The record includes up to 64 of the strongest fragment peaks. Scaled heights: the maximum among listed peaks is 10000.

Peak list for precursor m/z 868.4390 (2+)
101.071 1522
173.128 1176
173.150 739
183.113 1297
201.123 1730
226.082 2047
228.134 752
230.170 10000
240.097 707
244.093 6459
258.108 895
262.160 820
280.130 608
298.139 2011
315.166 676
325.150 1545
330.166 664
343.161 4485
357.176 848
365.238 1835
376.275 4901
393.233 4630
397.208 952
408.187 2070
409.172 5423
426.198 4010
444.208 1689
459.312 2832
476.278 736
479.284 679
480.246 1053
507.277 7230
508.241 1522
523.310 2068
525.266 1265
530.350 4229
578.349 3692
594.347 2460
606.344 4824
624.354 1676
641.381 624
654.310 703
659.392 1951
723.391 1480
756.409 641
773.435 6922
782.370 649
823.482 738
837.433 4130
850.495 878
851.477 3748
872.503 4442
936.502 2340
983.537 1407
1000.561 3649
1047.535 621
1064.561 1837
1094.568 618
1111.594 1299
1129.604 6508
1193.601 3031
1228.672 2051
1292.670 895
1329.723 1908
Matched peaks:
101.071 a1
226.082 b2-18
230.170 whole tag
244.093 b2
315.166 a3
325.150 b3-18
330.166 int. TVE
343.161 b3
357.176 int. VEQ
376.275 y1
426.198 b4-18
444.208 b4
459.312 y2-64
523.310 y2
525.266 b5-18
530.350 y3-64
594.347 y3
654.310 b6-18
659.392 y4-64
723.391 y4
773.435 y5-64
782.370 b7-18
837.433 y5
872.503 y6-64
936.502 y6
1000.561 y7-64
1047.535 y7-17
1064.561 y7
1129.604 y8-64
1193.601 y8
1228.672 y9-64
1292.670 y9
1329.723 y10-64
Leading candidate: QDVTVEQVNEAM[Oxidation]K[TMT6plex] - secure, 99%
PTMs: oxidation on M12 and a TMT 6/10/11-plex tag on K13
Molecular formula: C69[13C]4H123N18[15N]O27S
Theoretical neutral mass: 1734.8661 Da
Bond coverage: 11 of 12
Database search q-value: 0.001
Order not shown by the fragments: Q1-D2

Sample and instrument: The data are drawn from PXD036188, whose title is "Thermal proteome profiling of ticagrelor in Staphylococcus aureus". The biological source of the sample is Staphylococcus aureus. Conditions of this sample: tmt mix: ticagrelor doses and temperatures (2D thermal proteome profiling). The protease here was trypsin. Acquired on Q Exactive.